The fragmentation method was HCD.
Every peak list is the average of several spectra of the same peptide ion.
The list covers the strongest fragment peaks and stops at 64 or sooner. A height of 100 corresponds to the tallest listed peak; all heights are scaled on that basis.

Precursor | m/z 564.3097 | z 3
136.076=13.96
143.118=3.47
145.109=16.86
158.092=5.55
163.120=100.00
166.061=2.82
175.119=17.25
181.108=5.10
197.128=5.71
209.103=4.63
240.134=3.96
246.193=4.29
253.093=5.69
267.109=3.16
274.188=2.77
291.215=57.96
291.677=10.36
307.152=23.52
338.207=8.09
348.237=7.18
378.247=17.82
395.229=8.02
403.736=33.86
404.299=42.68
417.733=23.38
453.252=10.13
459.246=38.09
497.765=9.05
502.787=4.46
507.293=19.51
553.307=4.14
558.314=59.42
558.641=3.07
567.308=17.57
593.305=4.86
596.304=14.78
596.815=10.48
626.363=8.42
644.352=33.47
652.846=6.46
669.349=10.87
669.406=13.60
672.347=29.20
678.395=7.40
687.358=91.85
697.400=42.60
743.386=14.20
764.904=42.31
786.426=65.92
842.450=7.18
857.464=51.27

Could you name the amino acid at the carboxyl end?
Arginine, i.e. R.

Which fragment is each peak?
175.119 y1, 459.246 y3, 558.314 y4, 687.358 y5, 786.426 y6, 857.464 y7, 497.765 y8(2+), 626.363 b5, 697.400 b6, 417.733 b7(2+), 453.252 b8(2+), 502.787 b9(2+), 567.308 b10(2+), 158.092 y1-NH3, 669.349 y5-H2O, 596.304 y11-H2O(2+), 652.846 y12-H2O(2+), 669.406 a6, 181.108 AH-CO internal, 209.103 AH internal, 145.109 cleaved tag, 596.815 y11-H2O(2+) M+1

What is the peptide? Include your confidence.
(+144.10)-Q(-17.03)LLGSAHAVEVFHR - confident

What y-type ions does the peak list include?
y1, y3, y4, y5, y6, y7 and y8.

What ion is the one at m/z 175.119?
m/z: 175.119 | Ion: y1 | Description: the last residue (R), charge 1+